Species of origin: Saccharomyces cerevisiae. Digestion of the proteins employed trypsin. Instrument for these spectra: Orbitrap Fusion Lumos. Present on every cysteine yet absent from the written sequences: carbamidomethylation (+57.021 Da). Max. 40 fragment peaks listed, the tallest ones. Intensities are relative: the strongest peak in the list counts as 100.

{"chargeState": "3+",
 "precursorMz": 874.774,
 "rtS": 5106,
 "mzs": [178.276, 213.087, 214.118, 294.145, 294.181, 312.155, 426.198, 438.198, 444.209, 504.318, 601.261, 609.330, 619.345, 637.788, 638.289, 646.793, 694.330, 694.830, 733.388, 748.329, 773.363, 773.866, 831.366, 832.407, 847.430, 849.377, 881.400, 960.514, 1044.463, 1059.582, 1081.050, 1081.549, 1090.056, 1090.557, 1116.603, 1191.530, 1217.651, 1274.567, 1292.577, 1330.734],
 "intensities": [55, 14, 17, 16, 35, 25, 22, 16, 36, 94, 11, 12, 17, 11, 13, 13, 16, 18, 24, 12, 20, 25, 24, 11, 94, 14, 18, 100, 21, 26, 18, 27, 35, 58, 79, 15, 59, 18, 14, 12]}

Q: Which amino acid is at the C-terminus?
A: Lysine, i.e. K.

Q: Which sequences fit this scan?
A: ETVNPPNEYFTLTGVLNNDPIFK
Confidence: almost certain, 99%

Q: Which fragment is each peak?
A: [(213.087, "b2-H2O"), (214.118, "int(VN)"), (294.181, "y2"), (312.155, "b3-H2O"), (426.198, "b4-H2O"), (438.198, "int(PPNE)"), (444.209, "b4"), (504.318, "y4"), (601.261, "int(PPNEY)"), (609.330, "y11++"), (619.345, "y5"), (733.388, "y6"), (748.329, "int(PPNEYF)"), (847.430, "y7"), (881.400, "b8"), (960.514, "y8"), (1044.463, "b9"), (1059.582, "y9"), (1081.050, "y19-H2O++"), (1081.549, "y19-NH3++"), (1090.056, "y19++"), (1090.557, "y19++ 13C"), (1116.603, "y10"), (1191.530, "b10"), (1217.651, "y11"), (1274.567, "b11-H2O"), (1292.577, "b11"), (1330.734, "y12")]

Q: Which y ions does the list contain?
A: y2, y4, y5, y6, y7, y8, y9, y10, y11, y12 and y19.